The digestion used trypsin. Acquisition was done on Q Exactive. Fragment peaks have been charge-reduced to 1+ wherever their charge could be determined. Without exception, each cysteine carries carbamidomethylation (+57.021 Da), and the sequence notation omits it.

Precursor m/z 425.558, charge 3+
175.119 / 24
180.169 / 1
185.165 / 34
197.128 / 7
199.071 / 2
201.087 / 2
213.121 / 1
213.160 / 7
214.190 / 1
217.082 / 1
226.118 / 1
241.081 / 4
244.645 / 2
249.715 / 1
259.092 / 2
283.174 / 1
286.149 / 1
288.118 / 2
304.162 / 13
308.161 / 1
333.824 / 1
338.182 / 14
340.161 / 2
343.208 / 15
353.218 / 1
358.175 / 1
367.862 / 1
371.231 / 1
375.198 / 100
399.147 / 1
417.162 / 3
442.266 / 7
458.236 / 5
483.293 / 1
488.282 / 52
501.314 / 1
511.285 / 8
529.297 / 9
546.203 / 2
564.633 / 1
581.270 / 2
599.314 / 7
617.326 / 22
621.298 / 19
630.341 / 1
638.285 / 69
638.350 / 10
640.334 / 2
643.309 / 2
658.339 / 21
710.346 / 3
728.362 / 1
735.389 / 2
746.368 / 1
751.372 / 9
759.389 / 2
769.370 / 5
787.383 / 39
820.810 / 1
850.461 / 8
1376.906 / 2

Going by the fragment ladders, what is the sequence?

The uncharged mass of the precursor at m/z 425.558 (3+) is 1273.652 Da.

y fragments, read from the C-terminus, starting with one water and one proton (19.018):
y1 175.119: +156.101 = R
y2 304.162: +129.043 = E
y3 375.198: +71.036 = A
y4 488.282: +113.084 = L/I
y5 617.326: +129.044 = E
y6 746.368: +129.042 = E
What is left from the last y ion to MH+: 528.29 = an unresolved gap

b series, N-terminal end first, starting from the mass of a proton (1.007):
b? 371.231: +370.224 = an unresolved gap
b? 442.266: +71.035 = A
b? 529.297: +87.031 = S
b? 658.339: +129.042 = E
b? 787.383: +129.044 = E

These singly charged ions give only part of the sequence: <370.224>ASEELAER. Each L may be isoleucine.

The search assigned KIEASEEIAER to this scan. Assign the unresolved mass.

370.224 Da is KIE, whose residues add up to 370.222.
Whole peptide: calculated 1273.651 Da, measured 1273.652.

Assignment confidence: 99%
Annotation:
* 175.119 = y(1)
* 199.071 = internal-SE-H2O
* 201.087 = internal-EA
* 213.121 = b(4)-NH3^2
* 214.190 = a(2)
* 217.082 = internal-SE
* 241.081 = internal-EE-H2O
* 244.645 = y(4)^2
* 259.092 = internal-EE
* 286.149 = y(2)-H2O
* 288.118 = internal-EAS
* 304.162 = y(2)
* 353.218 = b(3)-H2O
* 358.175 = y(3)-NH3
* 371.231 = b(3)
* 375.198 = y(3)
* 417.162 = internal-EASE
* 442.266 = b(4)
* 488.282 = y(4)
* 511.285 = b(5)-H2O
* 529.297 = b(5)
* 599.314 = y(5)-H2O
* 617.326 = y(5)
* 640.334 = b(6)-H2O
* 658.339 = b(6)
* 728.362 = y(6)-H2O
* 746.368 = y(6)
* 759.389 = a(7)
* 769.370 = b(7)-H2O
* 787.383 = b(7)